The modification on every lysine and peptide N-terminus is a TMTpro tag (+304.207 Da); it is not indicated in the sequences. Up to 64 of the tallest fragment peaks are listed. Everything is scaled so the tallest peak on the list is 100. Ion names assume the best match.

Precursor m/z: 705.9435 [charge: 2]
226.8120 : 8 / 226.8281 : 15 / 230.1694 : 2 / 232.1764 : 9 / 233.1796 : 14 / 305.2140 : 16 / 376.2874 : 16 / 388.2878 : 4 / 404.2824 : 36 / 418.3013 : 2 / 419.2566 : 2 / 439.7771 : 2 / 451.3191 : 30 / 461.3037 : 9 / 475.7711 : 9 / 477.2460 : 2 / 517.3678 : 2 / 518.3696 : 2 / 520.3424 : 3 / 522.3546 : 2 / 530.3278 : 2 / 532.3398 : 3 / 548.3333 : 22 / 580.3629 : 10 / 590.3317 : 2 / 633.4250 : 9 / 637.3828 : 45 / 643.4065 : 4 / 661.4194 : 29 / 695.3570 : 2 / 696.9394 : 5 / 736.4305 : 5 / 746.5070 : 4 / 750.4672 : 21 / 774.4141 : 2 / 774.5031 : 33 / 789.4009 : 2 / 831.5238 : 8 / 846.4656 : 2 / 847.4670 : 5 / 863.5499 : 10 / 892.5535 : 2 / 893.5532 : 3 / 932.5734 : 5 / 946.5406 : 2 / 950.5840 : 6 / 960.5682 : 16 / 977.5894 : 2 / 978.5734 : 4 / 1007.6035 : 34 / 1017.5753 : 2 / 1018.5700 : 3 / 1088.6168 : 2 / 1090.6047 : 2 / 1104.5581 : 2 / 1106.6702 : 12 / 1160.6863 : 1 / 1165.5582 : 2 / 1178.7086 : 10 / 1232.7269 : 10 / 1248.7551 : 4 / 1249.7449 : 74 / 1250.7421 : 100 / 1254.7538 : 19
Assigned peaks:
  451.3191 y(1) +K
  580.3629 y(2) +E
  637.3828 y(3) +G
  750.4672 y(4) +L
  863.5499 y(5) +L
  950.5840 y(6) +S
  1007.6035 y(7) +G
  404.2824 b(1) +V
  461.3037 b(2) +G
  548.3333 b(3) +S
  661.4194 b(4) +L
  774.5031 b(5) +L
  831.5238 b(6) +G
  960.5682 b(7) +E
  932.5734 y(6)-H2O
  530.3278 b(3)-H2O
  643.4065 b(4)-H2O
  376.2874 a(1)
  520.3424 a(3)
  633.4250 a(4)
  746.5070 a(5)
  696.9394 parent-H2O 2+
  305.2140 whole tag
Best match: VGSLLGEK, 0.99
Modifications: only the fixed ones
Chemical formula: C51[13C]14H113N11[15N]4O18
Monoisotopic mass: 1409.8739 Da
Precursor error: -1.0 ppm
Explained intensity: 51%
Bond coverage: 7 of 7
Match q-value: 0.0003
Neutral mass: 1409.872 Da
Stretches of unproven order: none

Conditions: Enzymatic digestion was performed using trypsin. Instrument: Orbitrap Fusion Lumos.